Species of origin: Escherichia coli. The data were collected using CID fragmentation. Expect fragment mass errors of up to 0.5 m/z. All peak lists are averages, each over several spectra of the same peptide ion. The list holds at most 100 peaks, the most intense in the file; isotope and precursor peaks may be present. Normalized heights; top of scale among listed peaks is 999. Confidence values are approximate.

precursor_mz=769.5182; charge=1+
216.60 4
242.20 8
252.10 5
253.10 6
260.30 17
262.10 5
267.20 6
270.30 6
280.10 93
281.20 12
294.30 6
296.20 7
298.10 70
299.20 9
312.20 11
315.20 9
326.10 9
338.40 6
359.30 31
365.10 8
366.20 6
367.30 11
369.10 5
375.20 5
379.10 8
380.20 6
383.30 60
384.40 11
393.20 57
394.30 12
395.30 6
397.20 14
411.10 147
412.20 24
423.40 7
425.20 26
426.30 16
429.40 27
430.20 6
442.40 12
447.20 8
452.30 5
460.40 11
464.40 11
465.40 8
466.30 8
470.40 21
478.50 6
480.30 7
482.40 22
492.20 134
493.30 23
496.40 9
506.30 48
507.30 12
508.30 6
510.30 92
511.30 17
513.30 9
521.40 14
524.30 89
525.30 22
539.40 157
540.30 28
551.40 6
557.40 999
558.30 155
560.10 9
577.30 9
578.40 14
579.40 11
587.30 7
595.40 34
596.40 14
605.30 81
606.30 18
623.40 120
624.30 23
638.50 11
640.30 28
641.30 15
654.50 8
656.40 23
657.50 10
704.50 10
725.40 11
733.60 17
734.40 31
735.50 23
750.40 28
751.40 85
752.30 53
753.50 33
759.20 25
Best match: IVPTVLK
Posterior probability: 99%
Competing matches: none
Mods: none
Monoisotopic mass: 768.5109 Da
Backbone bonds with an ion: 5 of 6
Taxon: Escherichia coli
Order not fixed by the main ion series: P3-T4
Matched peaks:
b4-H2O: 393.20
b4-H2O isotope: 394.30
b4: 411.10
b4 isotope: 412.20
b5-H2O: 492.20
b5-H2O isotope: 493.30
b5: 510.30
b5 isotope: 511.30
y5-H2O: 539.40
y5-H2O isotope: 540.30
y5: 557.40
y5 isotope: 558.30
b6-H2O: 605.30
b6-H2O isotope: 606.30
b6: 623.40
b6 isotope: 624.30
y6: 656.40
y6 isotope: 657.50
p-H2O: 751.40